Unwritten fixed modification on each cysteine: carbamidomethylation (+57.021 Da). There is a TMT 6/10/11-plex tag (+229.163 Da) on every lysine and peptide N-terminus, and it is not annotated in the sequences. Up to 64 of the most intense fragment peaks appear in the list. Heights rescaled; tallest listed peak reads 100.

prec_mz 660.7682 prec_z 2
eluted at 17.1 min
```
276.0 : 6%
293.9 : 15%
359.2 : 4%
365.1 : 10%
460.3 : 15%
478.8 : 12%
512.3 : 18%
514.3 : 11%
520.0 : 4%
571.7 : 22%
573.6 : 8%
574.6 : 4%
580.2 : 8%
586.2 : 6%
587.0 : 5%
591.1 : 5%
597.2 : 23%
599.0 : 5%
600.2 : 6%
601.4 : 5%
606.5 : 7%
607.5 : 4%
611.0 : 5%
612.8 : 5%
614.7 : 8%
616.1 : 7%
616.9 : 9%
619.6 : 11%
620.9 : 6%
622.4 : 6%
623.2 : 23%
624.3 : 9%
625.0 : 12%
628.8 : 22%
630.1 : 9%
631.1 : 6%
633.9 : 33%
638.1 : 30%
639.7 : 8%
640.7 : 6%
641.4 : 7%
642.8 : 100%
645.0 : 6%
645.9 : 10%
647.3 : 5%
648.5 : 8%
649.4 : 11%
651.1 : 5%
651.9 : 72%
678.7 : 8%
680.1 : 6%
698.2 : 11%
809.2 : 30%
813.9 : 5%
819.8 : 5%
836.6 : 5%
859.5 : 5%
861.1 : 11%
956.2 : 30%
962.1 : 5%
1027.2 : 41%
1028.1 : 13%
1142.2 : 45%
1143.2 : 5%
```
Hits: {"ETYGEM[Oxidation]ADC": "almost certain"}
Modifications: oxidation on M6
Precursor error: +0.4 ppm
Bonds covered: 7 of 8
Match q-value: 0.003
Organism: Homo sapiens
Fragment matches:
```
276.0 : 6% y2-18
293.9 : 15% y2
359.2 : 4% b1
365.1 : 10% y3
460.3 : 15% b2
478.8 : 12% ?
512.3 : 18% y4
514.3 : 11% ?
520.0 : 4% ?
571.7 : 22% ?
573.6 : 8% ?
574.6 : 4% ?
580.2 : 8% ?
586.2 : 6% ?
587.0 : 5% ?
591.1 : 5% ?
597.2 : 23% ?
599.0 : 5% ?
600.2 : 6% ?
601.4 : 5% ?
606.5 : 7% ?
607.5 : 4% ?
611.0 : 5% ?
612.8 : 5% ?
614.7 : 8% ?
616.1 : 7% ?
616.9 : 9% ?
619.6 : 11% ?
620.9 : 6% ?
622.4 : 6% ?
623.2 : 23% b3
624.3 : 9% b3 13C
625.0 : 12% ?
628.8 : 22% ?
630.1 : 9% ?
631.1 : 6% ?
633.9 : 33% ?
638.1 : 30% ?
639.7 : 8% ?
640.7 : 6% ?
641.4 : 7% ?
642.8 : 100% ?
645.0 : 6% ?
645.9 : 10% ?
647.3 : 5% ?
648.5 : 8% ?
649.4 : 11% ?
651.1 : 5% ?
651.9 : 72% parent-18^2+
678.7 : 8% ?
680.1 : 6% ?
698.2 : 11% y6
809.2 : 30% b5
813.9 : 5% ?
819.8 : 5% ?
836.6 : 5% ?
859.5 : 5% ?
861.1 : 11% y7
956.2 : 30% b6
962.1 : 5% y8
1027.2 : 41% b7
1028.1 : 13% b7 13C
1142.2 : 45% b8
1143.2 : 5% b8 13C
```

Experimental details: Taxonomy: Homo sapiens. Conditions of this sample: run type: fraction series; material: hiPSC-derived pancreatic endocrine cells and adult pancreatic islets (mixed in TMT pool); extract: basic pH reversed-phase peptide fraction. The sample was digested using trypsin. Spectra were acquired by CID fragmentation; the instrument was Orbitrap Fusion. Expect fragment mass errors of up to 0.5 m/z.